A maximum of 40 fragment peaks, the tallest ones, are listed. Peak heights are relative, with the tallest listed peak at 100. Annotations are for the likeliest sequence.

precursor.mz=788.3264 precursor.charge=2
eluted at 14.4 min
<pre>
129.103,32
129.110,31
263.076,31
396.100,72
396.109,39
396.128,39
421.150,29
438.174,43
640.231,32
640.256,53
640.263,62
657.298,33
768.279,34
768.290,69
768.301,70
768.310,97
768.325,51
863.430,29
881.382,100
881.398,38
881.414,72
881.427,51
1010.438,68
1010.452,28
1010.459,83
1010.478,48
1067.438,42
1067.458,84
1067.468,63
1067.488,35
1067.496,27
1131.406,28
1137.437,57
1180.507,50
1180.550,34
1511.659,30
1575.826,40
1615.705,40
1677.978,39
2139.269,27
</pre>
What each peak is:
mz,ion
396.11,y3+
421.15,b4-NH3+
438.17,b4+
640.26,b6+
768.31,b7+
881.40,b8+
1010.44,b9+
1067.46,b10+
1180.55,b11+
Top hit: NADHMAQIEGLM[+15.9949]DD
How sure: 99%
Lower-ranked matches: none close
Precursor error: +2.6 ppm | Intensity explained: 25% | Source protein: Hypoxia up-regulated protein 1 (HYOU1, Q9Y4L1) | Residues: 323-336 | Order not fixed by the main ion series: N1-H4, M5-A6, M12-D14

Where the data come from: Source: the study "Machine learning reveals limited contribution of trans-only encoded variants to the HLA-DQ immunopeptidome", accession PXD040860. Source species: Homo sapiens. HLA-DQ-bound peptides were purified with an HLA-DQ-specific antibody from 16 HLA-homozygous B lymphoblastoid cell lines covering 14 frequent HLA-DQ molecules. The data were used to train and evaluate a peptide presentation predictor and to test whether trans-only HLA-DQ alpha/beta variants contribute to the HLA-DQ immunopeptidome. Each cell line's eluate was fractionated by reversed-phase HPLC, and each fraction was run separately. Recorded for this sample: run type: fraction series; strain: IHW09090; material: HLA-homozygous B lymphoblastoid cells; medium: RPMI with 15% fetal bovine serum and sodium pyruvate; extract: HLA-DQ-bound peptides (SPVL3 antibody affinity eluate); fraction: RP-HPLC fraction 22. Data were acquired on peptides that had not been treated with a protease. Measurements were performed with TripleTOF 5600 as the instrument.